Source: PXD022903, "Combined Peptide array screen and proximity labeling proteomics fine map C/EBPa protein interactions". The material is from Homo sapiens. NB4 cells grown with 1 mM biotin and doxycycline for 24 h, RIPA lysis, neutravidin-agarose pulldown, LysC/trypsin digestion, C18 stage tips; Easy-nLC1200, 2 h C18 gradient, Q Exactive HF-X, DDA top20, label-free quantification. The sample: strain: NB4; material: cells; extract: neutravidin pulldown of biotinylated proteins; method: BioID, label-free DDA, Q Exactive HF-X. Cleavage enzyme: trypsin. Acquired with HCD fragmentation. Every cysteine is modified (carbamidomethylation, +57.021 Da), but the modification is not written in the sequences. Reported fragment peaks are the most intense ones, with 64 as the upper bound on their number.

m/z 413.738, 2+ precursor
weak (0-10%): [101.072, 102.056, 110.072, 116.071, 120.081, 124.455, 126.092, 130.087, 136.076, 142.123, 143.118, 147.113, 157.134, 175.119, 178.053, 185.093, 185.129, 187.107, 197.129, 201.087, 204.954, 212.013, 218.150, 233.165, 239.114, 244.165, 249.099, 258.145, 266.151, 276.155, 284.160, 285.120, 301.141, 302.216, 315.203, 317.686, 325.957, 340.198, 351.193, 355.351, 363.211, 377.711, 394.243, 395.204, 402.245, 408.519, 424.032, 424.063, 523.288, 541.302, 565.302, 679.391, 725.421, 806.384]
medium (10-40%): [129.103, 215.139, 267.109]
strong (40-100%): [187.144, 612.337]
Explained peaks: 147.113 [y1+]; 218.150 [y2+]; 315.203 [y3+]; 541.302 [y5+]; 612.337 [y6+]; 725.421 [y7+]; 363.211 [y7++]; 215.139 [b2+]; 129.103 [y1-H2O+]; 130.087 [y1-NH3+]; 394.243 [y4-H2O+]; 523.288 [y5-H2O+]; 197.129 [b2-H2O+]; 187.144 [a2+]; 157.134 [int LA-CO]; 185.129 [int LA]; 201.087 [int AE]; 266.151 [int PPA]; 102.056 [imm(E)]
Peptide: TLAEPPAK (0.99)
Mods: none
Elemental formula: C37H63N9O12
Matched intensity: 58%
Bond coverage: 6 of 7
Source protein: Nucleolar protein 6 (NOL6, Q9H6R4)
Species: Homo sapiens
Measured neutral mass: 825.461 Da